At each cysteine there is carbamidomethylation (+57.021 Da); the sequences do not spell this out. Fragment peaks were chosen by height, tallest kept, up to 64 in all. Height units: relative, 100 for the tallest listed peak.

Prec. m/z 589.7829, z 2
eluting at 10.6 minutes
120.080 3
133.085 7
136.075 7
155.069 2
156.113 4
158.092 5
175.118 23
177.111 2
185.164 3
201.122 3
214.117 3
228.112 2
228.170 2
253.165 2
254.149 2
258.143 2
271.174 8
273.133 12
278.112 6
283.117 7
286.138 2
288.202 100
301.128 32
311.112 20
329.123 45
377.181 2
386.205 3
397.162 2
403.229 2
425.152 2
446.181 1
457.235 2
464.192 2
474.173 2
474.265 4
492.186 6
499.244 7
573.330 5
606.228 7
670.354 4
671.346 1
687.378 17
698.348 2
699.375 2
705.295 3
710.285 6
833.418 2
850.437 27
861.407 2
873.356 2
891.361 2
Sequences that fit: {"(fo)-YHYNVADIR": "45%", "(fo)-YHYNVADLR": "45%"}
I/L variants: identical fragment masses.
Labelled peaks (first sequence): y1 175.118 | y2 288.202 | y3 403.229 | y4 474.265 | y5 573.330 | y6 687.378 | y7 850.437 | b2 329.123 | b3 492.186 | b4 606.228 | b5 705.295 | b7 891.361 | b7^2 446.181 | y1-17 158.092 | y2-17 271.174 | y3-17 386.205 | y4-17 457.235 | y6-17 670.354 | y7-17 833.418 | b2-18 311.112 | b3-18 474.173 | b7-18 873.356 | a2 301.128 | a3 464.192 | int NV 214.117 | int YN 278.112 | int VAD 286.138 | int YNV 377.181 | immonium Y 136.075

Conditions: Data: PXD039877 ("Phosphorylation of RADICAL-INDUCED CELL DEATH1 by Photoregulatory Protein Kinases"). The analysed material came from Arabidopsis thaliana. Sample conditions: material: recombinant GST-RCD1 protein; treatment: in vitro kinase assay with GST-PPK3; extract: TiO2 phosphopeptide enrichment. Proteins were subjected to digestion with trypsin. Tandem mass spectra were obtained on Q Exactive HF by means of HCD fragmentation.